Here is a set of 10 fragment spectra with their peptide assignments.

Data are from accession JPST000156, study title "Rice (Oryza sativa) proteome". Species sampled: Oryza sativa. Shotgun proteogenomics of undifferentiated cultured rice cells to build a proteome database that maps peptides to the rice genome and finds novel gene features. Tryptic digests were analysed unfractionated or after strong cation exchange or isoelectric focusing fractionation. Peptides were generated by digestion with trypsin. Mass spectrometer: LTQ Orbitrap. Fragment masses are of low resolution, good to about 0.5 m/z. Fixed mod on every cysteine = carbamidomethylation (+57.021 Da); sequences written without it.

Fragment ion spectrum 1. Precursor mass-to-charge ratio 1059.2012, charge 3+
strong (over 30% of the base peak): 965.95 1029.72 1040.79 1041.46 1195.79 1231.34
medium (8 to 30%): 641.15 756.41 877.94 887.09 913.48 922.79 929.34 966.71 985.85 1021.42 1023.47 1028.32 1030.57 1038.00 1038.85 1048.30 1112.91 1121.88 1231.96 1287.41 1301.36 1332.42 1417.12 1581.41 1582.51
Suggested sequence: LTEEEIAFIAQSATNYINLAQVHAAENSK, probability 90%
Precursor error: -0.5 ppm; Matched intensity: 48%; Protein match: Os12g0169700 protein (Os12g0169700, A3CFC4)
Matched peaks: 756.41: y(7), 887.09: y(16)^2, 922.79: y(17)^2, 965.95: y(18)^2, 1029.72: y(19)^2, 1121.88: y(21)^2, 1195.79: y(22)^2, 1231.34: y(23)^2, 1417.12: y(26)^2, 1332.42: b(12), 877.94: y(16)-H2O^2, 913.48: y(17)-H2O^2

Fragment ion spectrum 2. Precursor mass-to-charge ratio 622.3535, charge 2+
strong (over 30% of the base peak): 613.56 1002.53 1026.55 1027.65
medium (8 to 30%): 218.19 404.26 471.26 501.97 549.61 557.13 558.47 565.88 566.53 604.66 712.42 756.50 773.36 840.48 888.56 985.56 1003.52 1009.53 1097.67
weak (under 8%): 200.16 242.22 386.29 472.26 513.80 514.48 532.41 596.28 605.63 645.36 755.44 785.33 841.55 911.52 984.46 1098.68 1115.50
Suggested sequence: IKNDQLKADAK, probability 99%
Precursor error: -0.6 ppm; Matched intensity: 85%
Matched peaks: 218.19: y(2), 404.26: y(4), 532.41: y(5), 645.36: y(6), 773.36: y(7), 888.56: y(8), 1002.53: y(9), 501.97: y(9)^2, 565.88: y(10)^2, 242.22: b(2), 471.26: b(4), 712.42: b(6), 840.48: b(7), 911.52: b(8), 1026.55: b(9), 513.80: b(9)^2, 1097.67: b(10), 549.61: b(10)^2, 200.16: y(2)-H2O, 386.29: y(4)-H2O, 755.44: y(7)-H2O, 756.50: y(7)-NH3, 984.46: y(9)-H2O, 985.56: y(9)-NH3, 1009.53: b(9)-NH3, 613.56: p-H2O^2, 472.26: b(4) isotope, 841.55: b(7) isotope, 1003.52: y(9) isotope, 1027.65: b(9) isotope, 1098.68: b(10) isotope

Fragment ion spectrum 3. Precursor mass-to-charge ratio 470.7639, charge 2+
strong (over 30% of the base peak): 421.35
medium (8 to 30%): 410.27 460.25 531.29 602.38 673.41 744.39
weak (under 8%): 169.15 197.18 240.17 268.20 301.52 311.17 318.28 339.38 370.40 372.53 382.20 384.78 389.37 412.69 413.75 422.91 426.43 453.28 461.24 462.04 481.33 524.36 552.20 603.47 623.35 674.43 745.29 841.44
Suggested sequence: VPAAAAAANGK, probability 99%
Precursor error: -0.6 ppm; Matched intensity: 91%
Matched peaks: 318.28: y(3), 389.37: y(4), 460.25: y(5), 531.29: y(6), 602.38: y(7), 673.41: y(8), 744.39: y(9), 841.44: y(10), 421.35: y(10)^2, 197.18: b(2), 268.20: b(3), 339.38: b(4), 410.27: b(5), 481.33: b(6), 552.20: b(7), 623.35: b(8), 169.15: a(2), 240.17: a(3), 311.17: a(4), 382.20: a(5), 453.28: a(6), 603.47: y(7) isotope, 674.43: y(8) isotope, 745.29: y(9) isotope

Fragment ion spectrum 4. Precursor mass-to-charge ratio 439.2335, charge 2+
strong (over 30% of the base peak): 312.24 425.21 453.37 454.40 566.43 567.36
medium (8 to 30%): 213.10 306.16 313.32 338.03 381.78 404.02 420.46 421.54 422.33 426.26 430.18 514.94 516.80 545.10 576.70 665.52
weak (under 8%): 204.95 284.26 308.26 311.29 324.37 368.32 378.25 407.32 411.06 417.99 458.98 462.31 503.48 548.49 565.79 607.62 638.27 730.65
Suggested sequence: DPVIFMR, probability 99%
Precursor error: -0.4 ppm; Matched intensity: 58%
Matched peaks: 306.16: y(2), 453.37: y(3), 566.43: y(4), 665.52: y(5), 381.78: y(6)^2, 213.10: b(2), 312.24: b(3), 425.21: b(4), 407.32: b(4)-H2O, 284.26: a(3), 430.18: p-H2O^2, 454.40: y(3) isotope

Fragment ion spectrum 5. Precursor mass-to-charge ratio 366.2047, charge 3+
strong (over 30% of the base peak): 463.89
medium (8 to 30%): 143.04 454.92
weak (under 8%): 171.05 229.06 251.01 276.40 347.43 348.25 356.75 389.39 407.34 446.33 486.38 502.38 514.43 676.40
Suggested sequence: GLLHSDDLVK, probability 90%
Precursor error: -0.1 ppm; Matched intensity: 90%; Protein match: OSJNBa0053K19.25 protein (OsJ_16233, Q7XPP8)
Matched peaks: 676.40: y(6), 407.34: y(7)^2, 463.89: y(8)^2, 347.43: y(9)^3, 171.05: b(2), 454.92: y(8)-H2O^2, 143.04: a(2)

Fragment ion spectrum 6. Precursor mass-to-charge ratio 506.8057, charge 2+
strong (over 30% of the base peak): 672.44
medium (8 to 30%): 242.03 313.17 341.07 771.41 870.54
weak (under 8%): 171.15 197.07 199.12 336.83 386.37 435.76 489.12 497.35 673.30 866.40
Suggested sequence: AAVVPESVLK, probability 90%
Precursor error: +0.4 ppm; Matched intensity: 94%
Matched peaks: 672.44: y(6), 336.83: y(6)^2, 771.41: y(7), 870.54: y(8), 435.76: y(8)^2, 242.03: b(3), 341.07: b(4), 866.40: b(9), 313.17: a(4), 673.30: y(6) isotope

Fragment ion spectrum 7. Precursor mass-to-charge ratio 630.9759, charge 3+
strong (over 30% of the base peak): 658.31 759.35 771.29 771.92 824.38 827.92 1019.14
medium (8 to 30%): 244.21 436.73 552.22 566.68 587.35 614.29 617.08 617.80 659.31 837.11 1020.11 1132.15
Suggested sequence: FAIYDFDFLTAEDVPK, probability 90%
Precursor error: -1.5 ppm; Matched intensity: 72%
Matched peaks: 244.21: y(2), 587.35: y(5), 658.31: y(6), 759.35: y(7), 436.73: y(8)^2, 837.11: y(14)^2, 566.68: b(9)^2, 617.08: b(10)^2, 824.38: b(14)^2, 771.29: y(13)-H2O^2, 827.92: y(14)-H2O^2, 659.31: y(6) isotope

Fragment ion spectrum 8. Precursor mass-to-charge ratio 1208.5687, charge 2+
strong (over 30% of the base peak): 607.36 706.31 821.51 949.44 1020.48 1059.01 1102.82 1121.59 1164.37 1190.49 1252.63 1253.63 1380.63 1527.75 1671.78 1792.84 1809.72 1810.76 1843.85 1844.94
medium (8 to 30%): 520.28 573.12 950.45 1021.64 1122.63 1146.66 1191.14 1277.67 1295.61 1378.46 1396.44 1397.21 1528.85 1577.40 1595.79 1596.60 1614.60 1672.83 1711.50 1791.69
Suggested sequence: VISCIGDGSFQMTAQDVSTMLR, probability 99%
Precursor error: -0.2 ppm; Matched intensity: 86%
Matched peaks: 520.28: y(4), 607.36: y(5), 706.31: y(6), 821.51: y(7), 949.44: y(8), 1020.48: y(9), 1121.59: y(10), 1252.63: y(11), 1380.63: y(12), 1527.75: y(13), 1614.60: y(14), 1671.78: y(15), 1843.85: y(17), 1059.01: y(19)^2, 1102.82: y(20)^2, 573.12: b(5), 1295.61: b(12), 1595.79: b(15), 1809.72: b(17), 1146.66: b(11)-H2O, 1277.67: b(12)-H2O, 1791.69: b(17)-H2O, 1792.84: b(17)-NH3, 950.45: y(8) isotope, 1021.64: y(9) isotope, 1122.63: y(10) isotope, 1253.63: y(11) isotope, 1528.85: y(13) isotope, 1596.60: b(15) isotope, 1672.83: y(15) isotope, 1810.76: b(17) isotope, 1844.94: y(17) isotope

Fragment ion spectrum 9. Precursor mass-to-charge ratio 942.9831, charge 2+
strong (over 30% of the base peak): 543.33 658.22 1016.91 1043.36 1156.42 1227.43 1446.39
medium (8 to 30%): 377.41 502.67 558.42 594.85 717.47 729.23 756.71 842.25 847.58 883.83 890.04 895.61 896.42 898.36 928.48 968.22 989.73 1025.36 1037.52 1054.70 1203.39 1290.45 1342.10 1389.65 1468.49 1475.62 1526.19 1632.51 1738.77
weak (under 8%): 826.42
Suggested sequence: DPILGVTEAFLADPSPDK, probability 99%
Precursor error: -0.0 ppm; Matched intensity: 53%
Matched peaks: 543.33: y(5), 658.22: y(6), 729.23: y(7), 842.25: y(8), 1290.45: y(12), 1389.65: y(13), 1446.39: y(14), 1043.36: b(10), 1156.42: b(11), 1227.43: b(12), 1738.77: b(17), 1025.36: b(10)-H2O

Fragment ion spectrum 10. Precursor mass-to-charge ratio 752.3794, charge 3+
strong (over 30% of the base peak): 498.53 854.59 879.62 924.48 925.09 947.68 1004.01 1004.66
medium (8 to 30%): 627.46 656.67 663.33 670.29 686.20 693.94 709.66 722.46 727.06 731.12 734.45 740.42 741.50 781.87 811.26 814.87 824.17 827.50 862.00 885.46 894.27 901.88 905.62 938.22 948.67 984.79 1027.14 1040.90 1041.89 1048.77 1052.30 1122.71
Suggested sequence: TFLWSDEKLSYEEEPILR, probability 99%
Precursor error: +0.3 ppm; Matched intensity: 42%; Protein match: Acetyl-CoA carboxylase 2 (ACC2, B9FK36)
Matched peaks: 498.53: y(4), 627.46: y(5), 885.46: y(7), 1048.77: y(8), 811.26: y(13)^2, 854.59: y(14)^2, 947.68: y(15)^2, 1004.01: y(16)^2, 686.20: b(11)^2, 814.87: b(13)^2, 984.79: b(16)^2, 722.46: a(6), 879.62: b(14)^2 or b(7)